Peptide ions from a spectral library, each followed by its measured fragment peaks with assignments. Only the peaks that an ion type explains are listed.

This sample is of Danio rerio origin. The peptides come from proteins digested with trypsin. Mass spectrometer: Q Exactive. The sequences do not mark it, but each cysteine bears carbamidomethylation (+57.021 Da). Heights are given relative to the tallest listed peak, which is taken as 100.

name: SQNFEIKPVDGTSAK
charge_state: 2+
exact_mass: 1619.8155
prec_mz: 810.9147
MZ: [120.081, 129.102, 130.086, 147.112, 199.071, 216.098, 218.150, 234.123, 262.118, 305.182, 330.140, 391.159, 463.249, 477.211, 578.277, 589.225, 606.248, 646.347, 703.371, 719.339, 756.388, 774.398, 802.409, 884.480, 902.504, 1015.578, 1126.606, 1144.630, 1291.690, 1405.736]
RelativeIntensity: [9, 60, 17, 35, 8, 58, 10, 8, 17, 10, 27, 21, 32, 12, 14, 8, 19, 10, 10, 9, 16, 100, 11, 11, 37, 24, 12, 19, 11, 14]
ann: ["imm F", "y1-H2O", "y1-NH3", "y1", "b2-NH3", "b2", "y2", "int NF-CO", "int NF", "y3", "b3", "int NFE", "y5", "b4", "y6", "b5-NH3", "b5", "y12(2+)", "y13(2+)", "b6", "y8-H2O", "y8", "p-NH3(2+)", "y9-H2O", "y9", "y10", "y11-H2O", "y11", "y12", "y13"]
ID confidence: very high

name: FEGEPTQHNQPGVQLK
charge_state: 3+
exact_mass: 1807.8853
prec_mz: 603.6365
MZ: [129.102, 130.086, 147.113, 159.076, 187.071, 244.166, 249.123, 260.197, 277.118, 309.156, 327.166, 334.140, 370.244, 371.230, 382.209, 388.254, 510.781, 641.398, 673.862, 706.323, 752.432, 766.894, 767.397, 822.411, 883.494, 1020.562]
RelativeIntensity: [77, 36, 61, 9, 10, 18, 100, 39, 50, 9, 8, 23, 8, 11, 11, 9, 9, 60, 48, 15, 11, 12, 13, 9, 18, 18]
ann: ["y1-H2O", "y1-NH3", "y1", "int EG-CO", "int EG", "y4(2+)", "a2", "y2", "b2", "int PTQ-H2O", "int PTQ", "b3", "y3-H2O", "y3-NH3", "int QPGV", "y3", "y9(2+)", "y6", "y12(2+)", "int PTQHNQ", "y7-NH3", "y14(2+)", "y14(2+) isotope", "y15-H2O(2+)", "y8", "y9"]
ID confidence: very high